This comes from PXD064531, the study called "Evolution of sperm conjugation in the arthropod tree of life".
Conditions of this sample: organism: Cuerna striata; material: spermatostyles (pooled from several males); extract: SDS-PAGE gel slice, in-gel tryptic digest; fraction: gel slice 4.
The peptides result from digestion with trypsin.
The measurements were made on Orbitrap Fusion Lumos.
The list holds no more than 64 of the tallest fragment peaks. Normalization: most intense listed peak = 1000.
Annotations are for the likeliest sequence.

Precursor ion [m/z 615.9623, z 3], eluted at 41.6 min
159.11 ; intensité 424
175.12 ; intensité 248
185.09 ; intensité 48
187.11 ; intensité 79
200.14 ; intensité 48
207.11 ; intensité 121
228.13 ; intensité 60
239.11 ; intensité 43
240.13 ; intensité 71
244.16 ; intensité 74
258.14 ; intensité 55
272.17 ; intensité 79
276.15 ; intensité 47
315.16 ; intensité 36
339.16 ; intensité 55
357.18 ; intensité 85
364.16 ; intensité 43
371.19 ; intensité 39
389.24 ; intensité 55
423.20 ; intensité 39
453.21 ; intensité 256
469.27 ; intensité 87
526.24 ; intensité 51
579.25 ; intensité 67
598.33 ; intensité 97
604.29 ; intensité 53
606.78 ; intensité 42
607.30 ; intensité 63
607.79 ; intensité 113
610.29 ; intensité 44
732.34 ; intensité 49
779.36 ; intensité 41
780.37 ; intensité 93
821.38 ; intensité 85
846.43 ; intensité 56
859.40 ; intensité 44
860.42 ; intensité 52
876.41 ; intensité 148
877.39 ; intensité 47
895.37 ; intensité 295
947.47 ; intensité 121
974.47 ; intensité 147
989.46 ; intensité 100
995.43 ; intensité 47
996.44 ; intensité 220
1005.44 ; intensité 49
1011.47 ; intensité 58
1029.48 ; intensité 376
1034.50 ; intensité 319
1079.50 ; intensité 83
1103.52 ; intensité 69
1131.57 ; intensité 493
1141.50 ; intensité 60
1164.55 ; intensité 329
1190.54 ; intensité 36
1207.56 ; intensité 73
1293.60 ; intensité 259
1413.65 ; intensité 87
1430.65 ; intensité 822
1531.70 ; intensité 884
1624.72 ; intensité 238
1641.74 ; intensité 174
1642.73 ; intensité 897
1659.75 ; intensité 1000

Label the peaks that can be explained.
mz,ion
159.11,a(2)
175.12,y(1)
187.11,b(2)
200.14,internal-VQ-CO
228.13,internal-VQ
239.11,internal-TH
315.16,b(3)
453.21,y(3)
526.24,y(8)^2
610.29,precursor-NH3^3
821.38,y(13)-H2O^2
895.37,y(7)
1164.55,y(9)
1293.60,y(10)
1430.65,y(11)
1531.70,y(12)
1641.74,y(13)-H2O
1642.73,y(13)-NH3
1659.75,y(13)

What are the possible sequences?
{"SVQTHELRPTEDYDR": 0.99}

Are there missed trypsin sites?
None.